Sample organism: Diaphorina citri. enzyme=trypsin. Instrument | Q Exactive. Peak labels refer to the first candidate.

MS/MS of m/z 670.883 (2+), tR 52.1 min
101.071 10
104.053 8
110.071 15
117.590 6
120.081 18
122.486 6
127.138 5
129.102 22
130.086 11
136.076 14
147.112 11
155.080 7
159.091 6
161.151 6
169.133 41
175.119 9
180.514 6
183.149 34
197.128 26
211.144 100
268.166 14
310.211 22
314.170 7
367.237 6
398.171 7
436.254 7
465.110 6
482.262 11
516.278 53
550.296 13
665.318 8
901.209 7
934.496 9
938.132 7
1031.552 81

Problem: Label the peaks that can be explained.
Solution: y1 +K at 147.11; y4 +QFQ at 550.30; y5 +D at 665.32; y8 +GLV at 934.50; y9 +P at 1031.55; y9^2 at 516.28; b2 +IP at 211.14; b3 +V at 310.21; y1-H2O at 129.10; y1-NH3 at 130.09; a2 at 183.15; int(PG) at 155.08; int(PV-CO) at 169.13; int(PV) at 197.13; int(PGL) at 268.17; int(PGLVD) at 482.26; immonium Q at 101.07; immonium F at 120.08

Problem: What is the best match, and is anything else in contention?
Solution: IPVPGLVDQFQK, probability 99%

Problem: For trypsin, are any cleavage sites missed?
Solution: None were missed.

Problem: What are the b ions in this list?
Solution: b2 and b3.

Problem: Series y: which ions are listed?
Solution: y1, y4, y5, y8 and y9.

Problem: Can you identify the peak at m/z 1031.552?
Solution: The peak at m/z 1031.552 is the ion y9, which here means the last 9 residues (PGLVDQFQK), charge 1+.